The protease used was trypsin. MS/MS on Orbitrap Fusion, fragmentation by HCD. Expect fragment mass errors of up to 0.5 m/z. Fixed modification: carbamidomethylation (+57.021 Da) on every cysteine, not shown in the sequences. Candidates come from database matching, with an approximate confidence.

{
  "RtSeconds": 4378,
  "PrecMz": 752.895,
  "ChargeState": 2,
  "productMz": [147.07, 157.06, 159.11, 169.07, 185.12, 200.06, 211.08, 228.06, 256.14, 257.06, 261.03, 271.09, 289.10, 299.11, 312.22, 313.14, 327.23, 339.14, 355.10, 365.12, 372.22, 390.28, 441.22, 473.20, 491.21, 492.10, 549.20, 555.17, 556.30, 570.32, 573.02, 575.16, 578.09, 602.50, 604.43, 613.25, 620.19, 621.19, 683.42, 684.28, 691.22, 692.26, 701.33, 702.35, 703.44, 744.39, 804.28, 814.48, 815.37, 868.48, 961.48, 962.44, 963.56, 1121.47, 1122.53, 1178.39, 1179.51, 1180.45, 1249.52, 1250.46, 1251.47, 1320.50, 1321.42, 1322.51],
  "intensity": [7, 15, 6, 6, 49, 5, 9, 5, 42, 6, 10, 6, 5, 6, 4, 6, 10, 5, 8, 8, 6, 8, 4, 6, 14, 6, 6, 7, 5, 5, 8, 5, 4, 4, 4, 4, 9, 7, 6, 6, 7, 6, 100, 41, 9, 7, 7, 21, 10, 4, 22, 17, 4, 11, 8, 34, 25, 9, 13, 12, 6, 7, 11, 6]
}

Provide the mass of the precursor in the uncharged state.
Taking the proton mass 1.00728 off the m/z and then multiplying by 2 gives 1503.775 Da.

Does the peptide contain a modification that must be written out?
Negative.

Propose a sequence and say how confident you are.
IAAAGCFLPLTENK
Confidence: almost certain

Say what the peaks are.
- y1, 147.07
- y2, 261.03
- y3, 390.28
- y4, 491.21
- y5, 604.43
- y6, 701.33
- y7, 814.48
- y8, 961.48
- y9, 1121.47
- y10, 1178.39
- y11, 1249.52
- y12, 1320.50
- b2, 185.12
- b3, 256.14
- b4, 327.23
- b7, 691.22
- b8, 804.28
- y3-H2O, 372.22
- y4-H2O, 473.20
- y6-H2O, 683.42
- y6-NH3, 684.28
- a2, 157.06
- a3, 228.06
- a4, 299.11
- y4 13C, 492.10
- y6 13C, 702.35
- y7 13C, 815.37
- y9 13C, 1122.53
- y10 13C, 1179.51
- y11 13C, 1250.46

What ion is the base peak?
Ion y6 is the peak at m/z 701.33: the last 6 residues (PLTENK), charge 1+.

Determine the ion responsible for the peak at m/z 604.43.
m/z: 604.43 | Ion: y5 | Description: the last 5 residues (LTENK), charge 1+

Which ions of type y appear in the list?
y1, y2, y3, y4, y5, y6, y7, y8, y9, y10, y11 and y12.

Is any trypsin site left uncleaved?
None present.